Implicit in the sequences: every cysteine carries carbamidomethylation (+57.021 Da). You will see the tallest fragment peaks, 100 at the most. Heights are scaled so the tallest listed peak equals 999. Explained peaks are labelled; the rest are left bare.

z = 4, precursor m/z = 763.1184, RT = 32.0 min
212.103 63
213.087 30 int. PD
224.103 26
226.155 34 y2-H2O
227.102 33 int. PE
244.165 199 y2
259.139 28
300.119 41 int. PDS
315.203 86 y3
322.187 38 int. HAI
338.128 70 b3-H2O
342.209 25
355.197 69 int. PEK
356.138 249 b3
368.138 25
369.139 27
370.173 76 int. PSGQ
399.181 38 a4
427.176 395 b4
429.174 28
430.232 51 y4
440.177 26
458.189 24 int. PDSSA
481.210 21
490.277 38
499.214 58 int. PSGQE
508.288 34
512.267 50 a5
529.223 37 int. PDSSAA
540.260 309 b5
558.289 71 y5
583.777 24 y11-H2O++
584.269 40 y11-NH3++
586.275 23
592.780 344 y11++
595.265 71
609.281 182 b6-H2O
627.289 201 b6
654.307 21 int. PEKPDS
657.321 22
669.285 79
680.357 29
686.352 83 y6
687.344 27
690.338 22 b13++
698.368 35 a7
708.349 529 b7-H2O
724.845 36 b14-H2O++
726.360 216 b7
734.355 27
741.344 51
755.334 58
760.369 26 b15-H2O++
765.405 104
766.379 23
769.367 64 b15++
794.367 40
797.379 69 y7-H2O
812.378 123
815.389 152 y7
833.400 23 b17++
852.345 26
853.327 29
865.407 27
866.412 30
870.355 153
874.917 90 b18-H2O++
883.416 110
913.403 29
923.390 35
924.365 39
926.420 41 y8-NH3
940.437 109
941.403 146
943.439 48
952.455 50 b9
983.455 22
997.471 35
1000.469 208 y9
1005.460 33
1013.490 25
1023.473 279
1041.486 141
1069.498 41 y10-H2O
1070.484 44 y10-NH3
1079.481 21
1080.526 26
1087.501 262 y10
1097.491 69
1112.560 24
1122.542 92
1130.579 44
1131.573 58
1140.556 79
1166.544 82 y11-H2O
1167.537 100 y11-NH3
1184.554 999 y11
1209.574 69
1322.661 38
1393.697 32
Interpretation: SMHAISVPEKPDSSAAGTVPSGQEQQDAPK
Match probability: 99%
Monoisotopic mass: 3048.4458 Da
Error: -0.4 ppm
Protein match: Uncharacterized protein (IQCN, A0AC11ESG5)
Protein positions: 3011-3040
Protein's organism: Ovis aries

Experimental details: The sample comes from Ovis aries. Label-free shotgun proteomics of sperm from tropically adapted hair rams classified as high or low semen freezability based on the loss of post-thaw motility. Each ram contributed two pooled sperm samples, from odd- and even-numbered collection days, each run in technical duplicate. The aim was to find proteins linked to sperm cryotolerance. Peptides were produced with trypsin as the protease. MS used: Q Exactive Plus.